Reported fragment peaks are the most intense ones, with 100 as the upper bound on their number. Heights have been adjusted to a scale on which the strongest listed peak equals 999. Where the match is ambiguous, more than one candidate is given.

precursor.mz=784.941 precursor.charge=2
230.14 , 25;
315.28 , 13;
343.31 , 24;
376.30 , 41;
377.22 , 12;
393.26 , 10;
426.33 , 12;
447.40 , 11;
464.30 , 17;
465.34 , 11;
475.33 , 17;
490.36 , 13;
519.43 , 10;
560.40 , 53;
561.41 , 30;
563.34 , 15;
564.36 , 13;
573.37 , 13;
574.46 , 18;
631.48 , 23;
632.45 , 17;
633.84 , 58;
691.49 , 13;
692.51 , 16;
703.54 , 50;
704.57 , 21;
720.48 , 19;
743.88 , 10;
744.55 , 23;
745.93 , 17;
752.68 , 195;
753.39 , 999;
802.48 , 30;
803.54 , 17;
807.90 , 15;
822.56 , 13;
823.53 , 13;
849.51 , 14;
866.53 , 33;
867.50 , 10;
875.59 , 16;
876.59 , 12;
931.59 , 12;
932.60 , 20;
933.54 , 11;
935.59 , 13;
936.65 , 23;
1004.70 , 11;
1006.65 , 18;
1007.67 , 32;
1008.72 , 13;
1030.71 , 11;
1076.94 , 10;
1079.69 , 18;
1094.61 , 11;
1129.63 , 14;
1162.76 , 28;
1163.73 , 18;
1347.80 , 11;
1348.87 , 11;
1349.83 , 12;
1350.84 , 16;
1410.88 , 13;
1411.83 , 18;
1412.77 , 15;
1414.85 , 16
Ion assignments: y1 +K[TMT6plex] = 376.30; y4 +EVV = 703.54; y7 +GGD = 932.60; b1 +[TMT6plex]-I = 343.31; b6 = 866.53; y1 isotope = 377.22; y4 isotope = 704.57; b6 isotope = 867.50; y7 isotope = 933.54
Putative peptide: [TMT6plex]-IM[Oxidation]FGGDEVVK[TMT6plex] [high, 90%]
Elemental formula: C65[13C]8H119N13[15N]2O20S; Monoisotopic mass: 1567.8686 Da; Matched intensity: 9%; Backbone bonds with an ion: 4 of 9; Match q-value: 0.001; Order taken from the database: M2-F3, G4-D6, E7-V9

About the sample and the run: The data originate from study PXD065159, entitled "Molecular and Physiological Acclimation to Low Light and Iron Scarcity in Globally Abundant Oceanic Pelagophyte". Organism(s): Pelagomonas calceolata. Conditions of this sample: strain: CCMP1756; material: cells; medium: Aquil synthetic seawater; mixed conditions: iron replete, deplete and resupply at high and low light, day and night, plus pooled reference; fraction: 10. Enzyme: trypsin. Fragmentation was carried out by CID, with LTQ Orbitrap Velos as the instrument. Fragment m/z values are accurate only to about 0.5.